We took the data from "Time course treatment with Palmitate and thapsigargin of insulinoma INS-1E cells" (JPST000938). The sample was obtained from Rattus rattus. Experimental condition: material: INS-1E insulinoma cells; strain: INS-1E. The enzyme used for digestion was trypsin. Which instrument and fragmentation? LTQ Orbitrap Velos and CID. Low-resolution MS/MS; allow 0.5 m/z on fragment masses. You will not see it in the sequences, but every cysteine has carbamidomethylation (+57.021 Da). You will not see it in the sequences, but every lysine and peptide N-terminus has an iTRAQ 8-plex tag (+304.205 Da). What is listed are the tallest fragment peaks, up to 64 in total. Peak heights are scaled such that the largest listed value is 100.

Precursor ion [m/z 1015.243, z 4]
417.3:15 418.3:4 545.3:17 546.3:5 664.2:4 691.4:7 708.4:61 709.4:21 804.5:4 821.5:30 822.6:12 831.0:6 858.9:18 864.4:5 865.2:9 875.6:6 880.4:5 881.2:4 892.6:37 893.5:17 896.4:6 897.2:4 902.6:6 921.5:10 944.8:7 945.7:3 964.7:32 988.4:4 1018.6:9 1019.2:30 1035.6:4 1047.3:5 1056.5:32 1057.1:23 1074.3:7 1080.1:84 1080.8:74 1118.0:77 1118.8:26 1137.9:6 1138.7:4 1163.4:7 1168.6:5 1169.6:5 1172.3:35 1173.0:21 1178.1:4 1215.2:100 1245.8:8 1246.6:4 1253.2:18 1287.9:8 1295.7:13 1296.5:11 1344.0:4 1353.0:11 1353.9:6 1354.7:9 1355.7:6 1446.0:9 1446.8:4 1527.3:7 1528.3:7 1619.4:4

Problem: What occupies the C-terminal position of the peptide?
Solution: R (arginine).

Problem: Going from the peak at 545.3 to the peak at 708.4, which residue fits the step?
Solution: Gap: 163.1 | Match: tyrosine (Y) | Residue mass: 163.1

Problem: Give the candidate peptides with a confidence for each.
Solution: ERVEELEHCCIQLSGETDTIGEYIALYQNQR
Match probability: 99%

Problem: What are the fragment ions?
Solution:
mz,ion
417.3,y3
418.3,y3 M+1
545.3,y4
546.3,y4 M+1
691.4,y5-NH3
708.4,y5
709.4,y5 M+1
804.5,y6-NH3
821.5,y6
822.6,y6 M+1
880.4,b11++
892.6,y7
893.5,y7 M+1
921.5,b21+++
944.8,b12++
1018.6,b23+++
1056.5,b24+++
1080.1,b25+++
1080.8,y27+++
1118.0,b26+++ or y28-H2O+++
1168.6,y9
1172.3,b27+++
1245.8,b18++
1295.7,b30+++
1353.0,b20++
1354.7,y11
1355.7,y11 M+1
1446.0,b22++
1527.3,b23++
1619.4,b25++

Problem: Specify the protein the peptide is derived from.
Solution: Golgin subfamily A member 2 (Golga2, Q62839, Rattus norvegicus), residues 820 to 850.